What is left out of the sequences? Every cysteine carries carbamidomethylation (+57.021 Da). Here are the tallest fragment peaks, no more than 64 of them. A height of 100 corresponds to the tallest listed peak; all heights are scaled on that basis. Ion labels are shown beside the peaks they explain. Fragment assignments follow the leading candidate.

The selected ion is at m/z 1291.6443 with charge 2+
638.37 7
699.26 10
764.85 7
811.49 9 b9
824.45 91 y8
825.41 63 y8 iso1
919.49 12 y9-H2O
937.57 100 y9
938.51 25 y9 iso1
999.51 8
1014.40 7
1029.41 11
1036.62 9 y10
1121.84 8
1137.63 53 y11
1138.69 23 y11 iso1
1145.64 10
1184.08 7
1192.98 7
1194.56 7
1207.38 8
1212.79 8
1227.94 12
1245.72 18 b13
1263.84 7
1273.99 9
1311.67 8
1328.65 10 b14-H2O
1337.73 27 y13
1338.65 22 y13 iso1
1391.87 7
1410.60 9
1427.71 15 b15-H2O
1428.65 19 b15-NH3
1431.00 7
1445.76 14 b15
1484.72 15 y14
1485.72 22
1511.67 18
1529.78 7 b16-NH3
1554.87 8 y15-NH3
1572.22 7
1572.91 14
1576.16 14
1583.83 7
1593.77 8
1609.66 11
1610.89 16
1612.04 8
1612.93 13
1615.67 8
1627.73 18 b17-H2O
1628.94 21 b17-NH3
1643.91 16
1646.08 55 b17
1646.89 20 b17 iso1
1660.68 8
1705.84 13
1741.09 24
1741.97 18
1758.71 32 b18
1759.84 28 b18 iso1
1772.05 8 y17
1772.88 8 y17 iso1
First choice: VVGGSGPEQEASFTVTVLPSAGSSYR (0.90)
Mods: none | Chemical formula: C112H176N30O40 | Share of listed intensity explained: 65% | Bonds covered: 7 of 25 | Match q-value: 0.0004 | Precursor neutral mass: 2581.274 Da | Residues whose order the peaks leave open: V1-Q9, E10-S12, T14-V15, P19-R26

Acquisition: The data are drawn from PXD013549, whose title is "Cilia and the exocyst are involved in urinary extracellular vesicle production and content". Sample: Canis lupus familiaris. Sample details: strain: MDCK; material: extracellular vesicles from conditioned medium; medium: MEM with 5% exosome-depleted FBS; extract: ultracentrifugation pellet, tryptic digest. Cleaved with trypsin. Data acquired on LTQ Orbitrap Elite. Fragment tolerance: 0.5 m/z.